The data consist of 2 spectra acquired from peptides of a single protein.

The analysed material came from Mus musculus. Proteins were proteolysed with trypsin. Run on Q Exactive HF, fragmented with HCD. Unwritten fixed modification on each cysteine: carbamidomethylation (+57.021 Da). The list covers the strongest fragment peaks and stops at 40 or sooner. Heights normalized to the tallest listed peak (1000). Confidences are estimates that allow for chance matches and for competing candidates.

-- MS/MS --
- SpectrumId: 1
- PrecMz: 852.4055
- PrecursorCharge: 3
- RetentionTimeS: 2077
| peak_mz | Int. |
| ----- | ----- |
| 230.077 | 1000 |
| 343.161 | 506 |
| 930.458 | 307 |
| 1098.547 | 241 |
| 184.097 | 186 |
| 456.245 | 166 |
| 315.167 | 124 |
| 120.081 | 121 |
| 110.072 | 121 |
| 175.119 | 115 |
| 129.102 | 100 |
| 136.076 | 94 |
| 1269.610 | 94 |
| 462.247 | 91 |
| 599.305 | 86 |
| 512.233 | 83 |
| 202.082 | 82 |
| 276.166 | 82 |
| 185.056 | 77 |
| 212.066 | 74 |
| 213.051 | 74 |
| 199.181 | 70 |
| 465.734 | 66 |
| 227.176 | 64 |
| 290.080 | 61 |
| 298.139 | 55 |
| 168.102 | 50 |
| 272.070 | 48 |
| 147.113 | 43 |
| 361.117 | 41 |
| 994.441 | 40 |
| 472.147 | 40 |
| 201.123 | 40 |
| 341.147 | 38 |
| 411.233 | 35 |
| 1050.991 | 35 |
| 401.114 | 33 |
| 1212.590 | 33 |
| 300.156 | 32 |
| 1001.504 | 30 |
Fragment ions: 110.072 (H immonium); 120.081 (F immonium); 175.119 (y1); 199.181 (internal IL-CO); 202.082 (a2); 212.066 (b2-H2O); 213.051 (b2-NH3); 227.176 (internal IL); 230.077 (b2); 272.070 (internal EC-H2O); 276.166 (y2); 290.080 (internal EC); 300.156 (y4^2+); 315.167 (a3); 343.161 (b3); 361.117 (internal CEA); 456.245 (b4); 462.247 (y3); 465.734 (y7^2+); 599.305 (y4); 930.458 (y7); 1001.504 (y8); 1098.547 (y9); 1212.590 (y10); 1269.610 (y11)
Proposed peptides:
1. DNILIECEAK[Succinyl]GNPAPSFHWTR (99%)

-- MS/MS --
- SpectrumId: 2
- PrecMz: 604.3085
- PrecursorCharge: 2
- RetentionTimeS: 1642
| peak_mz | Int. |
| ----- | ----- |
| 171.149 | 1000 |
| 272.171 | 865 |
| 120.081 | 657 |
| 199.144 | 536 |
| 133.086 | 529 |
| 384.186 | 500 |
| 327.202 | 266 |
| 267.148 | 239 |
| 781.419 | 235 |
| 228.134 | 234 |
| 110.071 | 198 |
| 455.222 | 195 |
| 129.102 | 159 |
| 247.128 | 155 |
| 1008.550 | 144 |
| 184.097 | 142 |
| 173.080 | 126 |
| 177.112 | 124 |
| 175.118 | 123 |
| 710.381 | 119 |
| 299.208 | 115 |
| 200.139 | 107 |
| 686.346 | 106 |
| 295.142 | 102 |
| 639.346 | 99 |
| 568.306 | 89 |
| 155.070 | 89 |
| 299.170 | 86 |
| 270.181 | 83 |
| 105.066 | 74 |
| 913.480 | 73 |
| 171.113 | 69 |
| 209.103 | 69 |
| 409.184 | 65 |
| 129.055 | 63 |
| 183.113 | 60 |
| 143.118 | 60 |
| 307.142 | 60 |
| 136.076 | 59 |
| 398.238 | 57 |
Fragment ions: 120.081 (F immonium); 175.118 (y1); 267.148 (a2); 272.171 (y2); 295.142 (b2); 299.170 (internal NIA); 409.184 (b3); 686.346 (y5); 781.419 (y6-H2O); 913.480 (y7)
Proposed peptides:
1. FFNIAK[Succinyl]DPR (99%)

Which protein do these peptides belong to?
Neurofascin (Nfasc, Q810U3).

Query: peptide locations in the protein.
DNILIECEAKGNPAPSFHWTR (57-77), FFNIAKDPR (81-89).

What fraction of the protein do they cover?
Together they cover 30 out of 1240 residues (2%).